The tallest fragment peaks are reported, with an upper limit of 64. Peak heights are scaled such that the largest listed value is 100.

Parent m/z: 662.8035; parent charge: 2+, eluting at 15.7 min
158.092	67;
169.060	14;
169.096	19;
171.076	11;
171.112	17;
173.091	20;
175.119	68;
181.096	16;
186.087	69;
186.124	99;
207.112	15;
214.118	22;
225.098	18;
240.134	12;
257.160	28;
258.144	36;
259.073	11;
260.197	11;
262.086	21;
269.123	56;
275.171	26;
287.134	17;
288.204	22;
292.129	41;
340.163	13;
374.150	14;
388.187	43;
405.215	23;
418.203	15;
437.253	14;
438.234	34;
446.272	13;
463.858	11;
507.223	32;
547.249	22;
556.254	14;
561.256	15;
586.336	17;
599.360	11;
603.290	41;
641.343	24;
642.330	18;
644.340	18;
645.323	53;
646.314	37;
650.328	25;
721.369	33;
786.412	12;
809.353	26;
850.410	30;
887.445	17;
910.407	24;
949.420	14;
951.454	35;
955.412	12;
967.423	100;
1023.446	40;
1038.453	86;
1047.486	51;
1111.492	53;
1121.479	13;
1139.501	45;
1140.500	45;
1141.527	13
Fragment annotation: 175.12: y1 +R, 288.20: y2 +I, 446.27: y4 +SA, 650.33: y6 +GM(ox), 721.37: y7 +A, 850.41: y8 +E, 951.45: y9 +T, 1111.49: y10 +C(cam), 556.25: y10(2+), 214.12: b2 +NV, 374.15: b3 +C(cam), 158.09: y1-17, 586.34: y6-64, 786.41: y8-64, 1047.49: y10-64, 547.25: y10-18(2+), 186.12: a2
Top candidate: NVC(cam)TEAGM(ox)SAIR - 0.99
PTMs: carbamidomethylation on C3 and oxidation on M8
Chemical formula: C51H89N17O20S2
Monoisotopic mass: 1323.5911 Da
Cleavages seen: 8 of 11
Stretches of unproven order: N1-V2, G7-M8, S9-A10

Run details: The analysed material came from Nicotiana benthamiana. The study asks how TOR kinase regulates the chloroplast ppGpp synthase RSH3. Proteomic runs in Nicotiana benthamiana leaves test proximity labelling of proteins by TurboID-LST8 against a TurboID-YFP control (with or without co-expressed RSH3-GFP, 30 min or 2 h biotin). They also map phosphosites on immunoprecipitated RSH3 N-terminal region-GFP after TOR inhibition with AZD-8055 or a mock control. Recorded for this sample: material: leaf; treatment: biotin labelling; time: 2 h; extract: streptavidin enrichment of biotinylated proteins. Protease: trypsin. Instrument = Q Exactive; fragmentation = HCD.